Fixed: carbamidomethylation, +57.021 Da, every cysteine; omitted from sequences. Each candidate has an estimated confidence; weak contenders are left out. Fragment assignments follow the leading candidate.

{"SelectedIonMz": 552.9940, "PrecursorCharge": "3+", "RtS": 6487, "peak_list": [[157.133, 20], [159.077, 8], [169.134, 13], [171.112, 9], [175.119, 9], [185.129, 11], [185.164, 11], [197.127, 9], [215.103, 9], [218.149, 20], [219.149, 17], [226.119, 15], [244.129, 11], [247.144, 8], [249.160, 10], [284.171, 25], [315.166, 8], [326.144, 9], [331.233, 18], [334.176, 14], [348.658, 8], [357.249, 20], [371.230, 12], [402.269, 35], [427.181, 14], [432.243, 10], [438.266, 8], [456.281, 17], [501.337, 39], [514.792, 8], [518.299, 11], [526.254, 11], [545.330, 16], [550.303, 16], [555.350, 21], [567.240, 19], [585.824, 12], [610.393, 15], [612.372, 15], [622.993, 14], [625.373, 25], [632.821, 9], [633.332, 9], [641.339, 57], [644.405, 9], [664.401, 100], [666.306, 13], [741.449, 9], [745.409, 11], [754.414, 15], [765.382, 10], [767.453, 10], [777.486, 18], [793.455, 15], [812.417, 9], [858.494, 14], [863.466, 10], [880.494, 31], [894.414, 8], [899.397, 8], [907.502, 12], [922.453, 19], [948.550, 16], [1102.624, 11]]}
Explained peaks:
mz,ion
664.401,y6+
501.337,y5+
402.269,y4+
880.494,b9+
555.350,b5+
218.149,y2+
777.486,y7+
331.233,y3+
456.281,b4+
948.550,y9+
612.372,b6+
334.176,int. YVA
1102.624,y11+
863.466,b9-NH3+
215.103,b2+
326.144,int. GPGN
438.266,b4-H2O+
514.792,y10-NH3++
Leading candidate: VDKIVGPGNIYVALAK
Est. probability: 99%
Competing matches: none
Chemical formula: C77H129N19O21 | Calculated monoisotopic mass: 1655.9610 Da | Share of listed intensity explained: 39% | Source protein: Histidinol dehydrogenase (hisD, O66976) | Location: 202-217

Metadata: The sample is from Aquifex aeolicus. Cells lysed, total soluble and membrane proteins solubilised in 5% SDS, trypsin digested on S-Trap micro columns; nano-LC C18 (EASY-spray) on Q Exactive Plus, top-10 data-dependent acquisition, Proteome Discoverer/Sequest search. Sample details: strain: VF5; material: cells; medium: SME mineral medium with H2/CO2 and thiosulfate; time: late exponential phase; extract: soluble fraction. The proteins were cleaved with trypsin. Fragmented by HCD.